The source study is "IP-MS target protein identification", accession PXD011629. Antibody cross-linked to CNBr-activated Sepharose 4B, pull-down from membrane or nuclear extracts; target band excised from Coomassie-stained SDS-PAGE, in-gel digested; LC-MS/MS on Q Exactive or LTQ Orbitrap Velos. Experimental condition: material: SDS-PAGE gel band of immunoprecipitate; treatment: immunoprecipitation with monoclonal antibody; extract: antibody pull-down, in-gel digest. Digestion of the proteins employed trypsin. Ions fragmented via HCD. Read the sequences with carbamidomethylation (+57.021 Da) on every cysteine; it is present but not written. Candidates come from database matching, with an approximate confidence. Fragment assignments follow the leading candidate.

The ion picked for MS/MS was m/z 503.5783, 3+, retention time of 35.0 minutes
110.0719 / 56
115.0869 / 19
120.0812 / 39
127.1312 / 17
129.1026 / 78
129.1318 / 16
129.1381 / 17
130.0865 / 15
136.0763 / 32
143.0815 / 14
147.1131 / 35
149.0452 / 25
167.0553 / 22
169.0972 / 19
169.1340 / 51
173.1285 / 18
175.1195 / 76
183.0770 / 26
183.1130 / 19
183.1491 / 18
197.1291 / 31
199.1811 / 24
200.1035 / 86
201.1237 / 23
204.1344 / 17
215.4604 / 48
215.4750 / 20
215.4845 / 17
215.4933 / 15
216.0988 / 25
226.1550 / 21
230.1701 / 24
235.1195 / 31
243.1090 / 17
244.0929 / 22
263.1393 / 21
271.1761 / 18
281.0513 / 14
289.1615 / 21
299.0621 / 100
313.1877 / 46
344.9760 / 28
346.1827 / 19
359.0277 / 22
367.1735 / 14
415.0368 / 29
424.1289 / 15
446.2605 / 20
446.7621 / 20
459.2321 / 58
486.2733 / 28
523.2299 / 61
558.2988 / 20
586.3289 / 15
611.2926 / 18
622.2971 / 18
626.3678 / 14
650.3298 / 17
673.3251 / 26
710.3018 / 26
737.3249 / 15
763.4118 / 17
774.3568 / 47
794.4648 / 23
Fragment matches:
- 175.1195: y(1) +R
- 289.1615: y(3) +GG
- 523.2299: y(5) +SM[Oxidation]
- 622.2971: y(6) +V
- 737.3249: y(7) +D
- 200.1035: b(2) +AQ
- 313.1877: b(3) +L
- 459.2321: y(5)-CH4SO
- 558.2988: y(6)-CH4SO
- 673.3251: y(7)-CH4SO
- 183.0770: b(2)-NH3
Suggested sequence: AQLLAQM[Oxidation]DVSM[Oxidation]GGR, secure
Calculated mass: 1507.7123 Da
Matched intensity: 25%
Bond coverage: 7 of 13
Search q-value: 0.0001
Neutral mass: 1507.713 Da